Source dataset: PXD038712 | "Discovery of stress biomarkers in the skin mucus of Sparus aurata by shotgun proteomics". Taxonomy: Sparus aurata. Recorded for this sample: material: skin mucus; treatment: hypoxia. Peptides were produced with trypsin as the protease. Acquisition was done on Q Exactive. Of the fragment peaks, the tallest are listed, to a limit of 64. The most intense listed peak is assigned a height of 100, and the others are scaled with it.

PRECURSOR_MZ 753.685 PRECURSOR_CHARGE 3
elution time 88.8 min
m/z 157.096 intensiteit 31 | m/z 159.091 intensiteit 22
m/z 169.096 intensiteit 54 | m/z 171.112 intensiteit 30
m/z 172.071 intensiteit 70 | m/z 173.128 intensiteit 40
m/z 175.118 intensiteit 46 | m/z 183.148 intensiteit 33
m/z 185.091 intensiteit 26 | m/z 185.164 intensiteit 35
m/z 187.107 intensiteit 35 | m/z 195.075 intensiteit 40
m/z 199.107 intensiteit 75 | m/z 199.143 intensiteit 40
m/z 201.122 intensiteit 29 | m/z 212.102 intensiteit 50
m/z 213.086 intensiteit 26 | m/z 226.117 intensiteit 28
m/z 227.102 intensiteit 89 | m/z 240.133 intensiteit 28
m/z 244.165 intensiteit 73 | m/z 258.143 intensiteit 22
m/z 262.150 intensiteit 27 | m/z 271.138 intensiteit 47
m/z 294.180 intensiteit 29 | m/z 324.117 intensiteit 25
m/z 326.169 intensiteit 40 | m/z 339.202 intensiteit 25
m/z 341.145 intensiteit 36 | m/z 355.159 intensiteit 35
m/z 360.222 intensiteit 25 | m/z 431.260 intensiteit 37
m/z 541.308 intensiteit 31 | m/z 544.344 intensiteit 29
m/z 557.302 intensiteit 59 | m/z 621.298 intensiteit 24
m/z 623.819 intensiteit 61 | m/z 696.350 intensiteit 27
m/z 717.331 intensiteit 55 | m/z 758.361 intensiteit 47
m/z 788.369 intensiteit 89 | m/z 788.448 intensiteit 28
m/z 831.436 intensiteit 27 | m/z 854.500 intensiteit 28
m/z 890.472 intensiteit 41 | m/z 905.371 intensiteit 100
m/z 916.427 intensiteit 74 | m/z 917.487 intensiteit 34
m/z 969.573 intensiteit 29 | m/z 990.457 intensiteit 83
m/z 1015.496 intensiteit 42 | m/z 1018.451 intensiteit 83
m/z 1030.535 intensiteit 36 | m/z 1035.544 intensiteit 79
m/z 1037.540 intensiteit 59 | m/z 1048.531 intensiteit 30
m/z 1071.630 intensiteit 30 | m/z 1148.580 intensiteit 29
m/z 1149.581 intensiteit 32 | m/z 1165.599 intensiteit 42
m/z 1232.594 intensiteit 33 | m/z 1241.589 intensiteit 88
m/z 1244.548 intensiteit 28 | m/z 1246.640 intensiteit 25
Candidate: EGERDGFNIPEVQAC(cam)PEVGR
Certainty: fairly confident
Backbone bonds with an ion: 8 of 19 | Protein: Ubiquitin carboxyl-terminal hydrolase CYLD (cyldl, A0A671XIW4) | Location: 708-727 | Observed mass: 2258.033 Da
Labelled peaks:
- 175.12: y1
- 557.30: y5
- 717.33: y6
- 788.37: y7
- 916.43: y8
- 1015.50: y9
- 1241.59: y11
- 621.30: y11(2+)
- 905.37: b8
- 1018.45: b9
- 1244.55: b11
- 990.46: a9
- 326.17: internal PEV
Probable co-eluting peptide: EEPTMESLQAEIK (2+, m/z 752.86): y7 788.45, y8 917.49, y9 1048.53, y10 1149.58